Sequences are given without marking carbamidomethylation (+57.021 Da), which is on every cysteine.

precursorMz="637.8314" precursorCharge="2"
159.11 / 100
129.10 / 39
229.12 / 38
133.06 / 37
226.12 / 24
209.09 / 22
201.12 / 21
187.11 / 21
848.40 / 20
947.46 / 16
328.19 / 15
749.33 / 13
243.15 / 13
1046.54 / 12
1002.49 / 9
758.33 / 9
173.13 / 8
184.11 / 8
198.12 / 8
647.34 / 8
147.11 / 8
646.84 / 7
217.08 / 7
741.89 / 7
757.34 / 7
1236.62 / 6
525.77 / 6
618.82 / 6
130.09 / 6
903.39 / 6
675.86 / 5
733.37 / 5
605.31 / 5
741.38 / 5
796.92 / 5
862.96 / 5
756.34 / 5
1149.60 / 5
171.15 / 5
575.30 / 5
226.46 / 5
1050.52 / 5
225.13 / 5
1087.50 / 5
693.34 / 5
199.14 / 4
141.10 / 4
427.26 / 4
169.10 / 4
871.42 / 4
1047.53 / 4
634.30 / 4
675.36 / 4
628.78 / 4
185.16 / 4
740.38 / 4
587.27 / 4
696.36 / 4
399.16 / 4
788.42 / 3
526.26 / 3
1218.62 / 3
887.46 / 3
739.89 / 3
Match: VEVVVDDSAVDK
Confidence in the match: high
Modified residues: none | Molecular formula: C54H91N13O22 | Error: +6.3 ppm | Backbone bonds with an ion: 6 of 11 | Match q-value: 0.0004 | Observed mass: 1273.648 Da | Stretches of unproven order: V1-E2, D7-D11
Ions assigned: 147.11 -> y1 +K; 634.30 -> y6; 749.33 -> y7 +D; 848.40 -> y8 +V; 947.46 -> y9 +V; 1046.54 -> y10 +V; 229.12 -> b2 +VE; 328.19 -> b3 +V; 427.26 -> b4 +V; 129.10 -> y1-H2O; 130.09 -> y1-NH3; 201.12 -> a2

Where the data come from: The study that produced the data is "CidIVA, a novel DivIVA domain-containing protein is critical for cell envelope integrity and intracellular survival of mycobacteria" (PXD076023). Sample details: organism: Mycobacterium smegmatis; material: cell lysate immunoprecipitate; treatment: anti-FLAG pull-down; time: 12 h growth. Proteins were cut into peptides with trypsin. MS instrument: orbitrap | fragmentation: HCD.